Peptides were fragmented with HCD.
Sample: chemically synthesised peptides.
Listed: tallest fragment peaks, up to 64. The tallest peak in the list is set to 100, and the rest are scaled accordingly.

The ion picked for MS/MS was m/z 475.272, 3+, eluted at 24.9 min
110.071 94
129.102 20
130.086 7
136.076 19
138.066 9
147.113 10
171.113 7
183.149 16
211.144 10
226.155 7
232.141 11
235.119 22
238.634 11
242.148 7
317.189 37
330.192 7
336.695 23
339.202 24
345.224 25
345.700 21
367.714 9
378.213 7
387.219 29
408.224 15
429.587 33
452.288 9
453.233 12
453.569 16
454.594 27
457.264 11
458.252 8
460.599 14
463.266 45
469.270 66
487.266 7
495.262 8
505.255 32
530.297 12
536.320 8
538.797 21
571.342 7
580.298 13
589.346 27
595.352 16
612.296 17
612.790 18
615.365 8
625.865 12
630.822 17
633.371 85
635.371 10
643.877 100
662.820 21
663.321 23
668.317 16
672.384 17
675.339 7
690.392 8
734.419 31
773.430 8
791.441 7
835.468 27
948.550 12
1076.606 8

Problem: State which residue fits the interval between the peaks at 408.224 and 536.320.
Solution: The interval measures 128.096 and matches lysine (K), residue mass 128.095.

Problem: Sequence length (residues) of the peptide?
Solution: The peptide is 12 residues long.

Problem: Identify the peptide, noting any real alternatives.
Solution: HPIQITTPKNFK (prob. 0.99)

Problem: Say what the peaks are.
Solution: 643.877 y11++; 110.071 imm. H; 633.371 y5; 469.270 parent-H2O+++; 317.189 y5++; 429.587 y11+++; 734.419 y6; 387.219 b7-H2O++; 835.468 y7; 589.346 b5; 339.202 int. PIQ; 336.695 b6-H2O++; 235.119 b2; 345.700 b6++; 129.102 y1-H2O; 672.384 b6-H2O; 595.352 y10++; 183.149 int. PI-CO; 408.224 y3; 948.550 y8; 530.297 y9-NH3++; 238.634 b4++; 211.144 int. PI; 147.113 y1; 367.714 y6++; 452.288 int. PIQI; 458.252 b4-H2O; 690.392 b6; 1076.606 y9; 536.320 y4; 773.430 b7-H2O; 487.266 int. PKNF; 130.086 y1-NH3; 226.155 int. PK; 242.148 int. IQ; 791.441 b7; 330.192 b3-H2O